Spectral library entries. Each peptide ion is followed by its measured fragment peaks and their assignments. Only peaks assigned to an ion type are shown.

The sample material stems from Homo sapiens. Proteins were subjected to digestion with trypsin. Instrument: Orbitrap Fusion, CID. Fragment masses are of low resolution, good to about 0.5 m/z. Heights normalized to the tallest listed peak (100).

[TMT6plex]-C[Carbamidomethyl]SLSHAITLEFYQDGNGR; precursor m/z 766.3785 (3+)
443.45 55 b6^2
500.01 39 b7^2 or y5-18
597.75 19 b9-18^2
646.16 13 y6
671.84 100 b10^2
677.31 11 b4
745.24 67 b11^2
809.20 26 y7
810.21 11 y7 iso1
826.52 23 b12^2
890.64 25 b13^2
947.98 16 b14^2
956.17 26 y8
1085.14 23 y9
1086.14 19 y9 iso1
1299.35 12 y11
How sure: 99%

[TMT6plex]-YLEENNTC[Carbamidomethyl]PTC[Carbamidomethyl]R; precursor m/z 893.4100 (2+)
365.28 3 a1
393.21 6 b1
506.31 4 b2
533.20 5 y4
635.32 9 b3
693.12 4 y5
764.48 8 b4
794.15 3 y6
861.34 100 b5-17
884.61 20 parent-18^2
992.49 5 b6
1022.24 8 y8
1093.35 5 b7
1151.18 11 y9
1280.39 10 y10
1393.49 12 y11
1394.37 2 y11 iso1
1611.76 3 b11
How sure: 99%

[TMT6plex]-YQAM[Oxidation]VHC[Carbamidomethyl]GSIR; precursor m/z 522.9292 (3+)
365.36 49 y6^2
568.45 11 b7^2
592.25 100 y5 or b3
729.28 33 y6
730.47 7 y6 iso1
739.25 18 b4
838.23 19 b5
How sure: 99%

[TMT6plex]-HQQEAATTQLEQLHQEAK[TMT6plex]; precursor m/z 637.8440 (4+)
412.43 52 b5^2
447.83 48 b6^2
603.89 25 b9-18^2
606.24 100 y8^2 or b3-17
613.02 61 b9^2
623.42 42 b3
663.23 51 y9^2
669.45 28 b10^2
727.28 43 y10^2
734.07 17 b11^2
777.57 53 y11^2
828.39 24 y12^2
863.35 23 y13^2
899.23 24 y14^2
How sure: 99%